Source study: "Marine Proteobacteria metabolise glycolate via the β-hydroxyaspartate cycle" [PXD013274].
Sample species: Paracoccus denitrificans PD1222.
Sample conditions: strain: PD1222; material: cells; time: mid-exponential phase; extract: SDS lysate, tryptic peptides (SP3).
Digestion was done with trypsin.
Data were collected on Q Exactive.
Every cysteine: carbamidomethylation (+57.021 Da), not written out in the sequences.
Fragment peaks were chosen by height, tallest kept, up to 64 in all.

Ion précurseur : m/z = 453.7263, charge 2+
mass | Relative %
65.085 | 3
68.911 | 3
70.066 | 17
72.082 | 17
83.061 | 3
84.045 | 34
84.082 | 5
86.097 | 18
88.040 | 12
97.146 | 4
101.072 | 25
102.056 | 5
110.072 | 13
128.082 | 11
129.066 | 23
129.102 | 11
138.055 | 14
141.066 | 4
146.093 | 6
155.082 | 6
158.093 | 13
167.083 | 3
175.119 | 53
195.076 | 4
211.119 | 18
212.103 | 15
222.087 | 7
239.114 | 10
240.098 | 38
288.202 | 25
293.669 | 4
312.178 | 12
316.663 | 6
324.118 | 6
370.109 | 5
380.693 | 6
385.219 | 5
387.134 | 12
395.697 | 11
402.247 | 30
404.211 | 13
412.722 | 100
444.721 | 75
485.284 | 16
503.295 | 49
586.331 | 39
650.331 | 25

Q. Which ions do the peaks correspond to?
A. 175.119 y1; 288.202 y2; 402.247 y3; 503.295 y4; 650.331 y5; 158.093 y1-NH3; 385.219 y3-NH3; 485.284 y4-H2O; 586.331 y5-CH4SO; 316.663 y5-H2O++; 380.693 y6-H2O++; 239.114 b2-H2O; 240.098 b2-NH3; 387.134 b3-NH3; 101.072 a1; 444.721 p-H2O++; 84.045 Q-NH3 immonium; 86.097 L/I immonium

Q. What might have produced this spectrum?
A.
  QQM(ox)TNLR (99%)

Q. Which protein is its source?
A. Large ribosomal subunit protein uL13 (rplM, A1B6A9), residues 118 to 124.

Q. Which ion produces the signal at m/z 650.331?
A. At m/z 650.331: y5, corresponding to the last 5 residues (MTNLR), charge 1+.